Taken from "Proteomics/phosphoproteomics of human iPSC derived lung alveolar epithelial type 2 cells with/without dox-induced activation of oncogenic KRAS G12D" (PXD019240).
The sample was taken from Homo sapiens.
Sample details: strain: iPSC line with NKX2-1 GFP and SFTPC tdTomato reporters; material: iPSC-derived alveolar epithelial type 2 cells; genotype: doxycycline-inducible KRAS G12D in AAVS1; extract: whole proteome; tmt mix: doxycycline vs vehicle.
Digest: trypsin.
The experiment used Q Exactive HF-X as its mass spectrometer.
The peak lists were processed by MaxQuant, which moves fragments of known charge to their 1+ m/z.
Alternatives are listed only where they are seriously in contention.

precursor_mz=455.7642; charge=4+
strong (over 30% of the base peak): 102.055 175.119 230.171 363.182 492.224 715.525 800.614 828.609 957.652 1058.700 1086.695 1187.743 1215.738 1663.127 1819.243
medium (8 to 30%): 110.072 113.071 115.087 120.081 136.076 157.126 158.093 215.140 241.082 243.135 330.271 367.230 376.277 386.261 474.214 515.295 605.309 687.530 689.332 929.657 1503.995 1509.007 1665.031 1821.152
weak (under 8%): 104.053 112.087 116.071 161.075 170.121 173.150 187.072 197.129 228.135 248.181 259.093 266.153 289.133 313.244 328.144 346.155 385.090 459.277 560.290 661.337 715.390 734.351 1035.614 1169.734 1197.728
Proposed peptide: K(+229.16)K(+229.16)LEEELEGMR - 0.99
Bonds covered: 8 of 10; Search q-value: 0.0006; Taxon: Homo sapiens
Annotated peaks:
715.525 → b2
230.171 → cleaved tag
957.652 → b4
1086.695 → b5
175.119 → y1
828.609 → b3
363.182 → y3
102.055 → imm. E
492.224 → y4
1215.738 → b6
1187.743 → a6
800.614 → a3
1058.700 → a5
605.309 → y5
929.657 → a4
158.093 → y1-NH3
687.530 → a2
474.214 → y4-H2O
215.140 → internal-LE-CO
241.082 → internal-EE-H2O
330.271 → a1
243.135 → internal-LE
104.053 → imm. M
112.087 → imm. R-NH3
734.351 → y6
289.133 → y2-NH3
346.155 → y3-NH3
187.072 → internal-EG
259.093 → internal-EE
1197.728 → b6-H2O